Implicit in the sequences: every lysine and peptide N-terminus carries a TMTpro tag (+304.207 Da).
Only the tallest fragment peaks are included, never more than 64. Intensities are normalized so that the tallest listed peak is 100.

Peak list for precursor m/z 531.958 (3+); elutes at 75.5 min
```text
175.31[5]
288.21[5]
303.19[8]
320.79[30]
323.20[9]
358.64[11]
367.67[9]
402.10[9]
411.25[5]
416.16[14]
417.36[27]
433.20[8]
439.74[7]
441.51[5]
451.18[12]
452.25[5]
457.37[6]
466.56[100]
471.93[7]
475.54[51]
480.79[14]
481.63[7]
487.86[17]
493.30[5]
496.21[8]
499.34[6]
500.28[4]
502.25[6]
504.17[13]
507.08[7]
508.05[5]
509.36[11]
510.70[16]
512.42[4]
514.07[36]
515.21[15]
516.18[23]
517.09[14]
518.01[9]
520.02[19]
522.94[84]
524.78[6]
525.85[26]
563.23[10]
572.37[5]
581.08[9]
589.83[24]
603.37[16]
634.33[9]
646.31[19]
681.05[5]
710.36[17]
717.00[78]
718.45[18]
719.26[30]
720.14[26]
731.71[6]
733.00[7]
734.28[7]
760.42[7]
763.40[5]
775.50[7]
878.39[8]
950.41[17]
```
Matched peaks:
  175.31 y(1)
  303.19 y(2)
  416.16 y(3)
  563.23 y(4)
  634.33 y(5)
  763.40 y(6)
  878.39 y(7)
  439.74 y(7)++
  496.21 y(8)++
  603.37 b(3)
  480.79 b(6)++
  516.18 b(7)++
  589.83 b(8)++
  646.31 b(9)++
  710.36 b(10)++
  471.93 b(6)-H2O++
  581.08 b(8)-H2O++
Candidate: LANIDEAM[Oxidation]LQR
Confidence: 0.90
Also possible: none
PTMs: oxidation on M8
Calculated mass: 1592.8517 Da
Matched intensity: 20%
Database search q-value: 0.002
Source protein: Arginine--tRNA ligase, cytoplasmic (Rars1, Q9D0I9)
Protein positions: 547-557
Species: Mus musculus
Observed mass: 1592.852 Da
Order taken from the database: L1-N3

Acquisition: Derived from Mus musculus. Conditions of this sample: strain: E14 embryonic stem cells, DPY30-mAID; material: cells; extract: immunoprecipitate; mixed conditions: vehicle (DMSO) 0 h and auxin 8 h; anti-RNA polymerase II and IgG control pull-downs. Cleavage enzyme: trypsin. Recorded with CID fragmentation (instrument: Orbitrap Fusion Lumos). MS2 resolution: low (0.5 m/z tolerance).